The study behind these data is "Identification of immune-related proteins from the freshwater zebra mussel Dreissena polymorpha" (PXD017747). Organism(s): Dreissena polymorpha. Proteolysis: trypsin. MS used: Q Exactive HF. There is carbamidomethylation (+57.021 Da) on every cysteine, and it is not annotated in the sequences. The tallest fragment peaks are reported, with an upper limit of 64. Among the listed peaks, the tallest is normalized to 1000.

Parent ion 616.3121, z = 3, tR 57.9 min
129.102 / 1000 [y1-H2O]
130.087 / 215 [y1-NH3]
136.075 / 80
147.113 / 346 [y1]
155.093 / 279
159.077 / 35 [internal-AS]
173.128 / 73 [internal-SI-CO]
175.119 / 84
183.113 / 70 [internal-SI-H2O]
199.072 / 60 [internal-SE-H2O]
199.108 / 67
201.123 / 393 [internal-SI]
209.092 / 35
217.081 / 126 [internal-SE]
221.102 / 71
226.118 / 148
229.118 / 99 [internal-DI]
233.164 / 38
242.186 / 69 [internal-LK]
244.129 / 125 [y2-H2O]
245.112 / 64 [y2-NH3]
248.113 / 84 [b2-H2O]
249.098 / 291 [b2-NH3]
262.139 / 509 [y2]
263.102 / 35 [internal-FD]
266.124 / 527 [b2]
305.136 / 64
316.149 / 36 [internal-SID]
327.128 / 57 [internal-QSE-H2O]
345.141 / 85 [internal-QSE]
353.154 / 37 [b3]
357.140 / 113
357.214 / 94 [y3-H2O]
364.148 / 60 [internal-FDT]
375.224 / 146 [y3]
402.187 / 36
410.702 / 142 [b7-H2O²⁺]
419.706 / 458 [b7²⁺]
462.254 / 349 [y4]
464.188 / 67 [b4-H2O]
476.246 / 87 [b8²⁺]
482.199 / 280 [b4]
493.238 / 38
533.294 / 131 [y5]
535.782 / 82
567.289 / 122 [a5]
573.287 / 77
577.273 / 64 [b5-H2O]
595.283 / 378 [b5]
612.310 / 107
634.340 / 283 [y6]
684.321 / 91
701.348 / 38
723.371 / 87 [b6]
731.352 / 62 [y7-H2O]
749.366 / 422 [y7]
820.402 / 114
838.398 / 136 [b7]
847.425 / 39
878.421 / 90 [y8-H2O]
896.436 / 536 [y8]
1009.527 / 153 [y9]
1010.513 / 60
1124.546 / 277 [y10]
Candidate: HQSELKDIFDTASIDK [very strong]
PTMs: none | Monoisotopic mass: 1845.9109 Da | Error: +2.0 ppm | Bond coverage: 14 of 15 | From protein: Reelin (DPMN_131701, A0A9D4FR46) | Organism: Dreissena polymorpha | Order not shown by the fragments: H1-Q2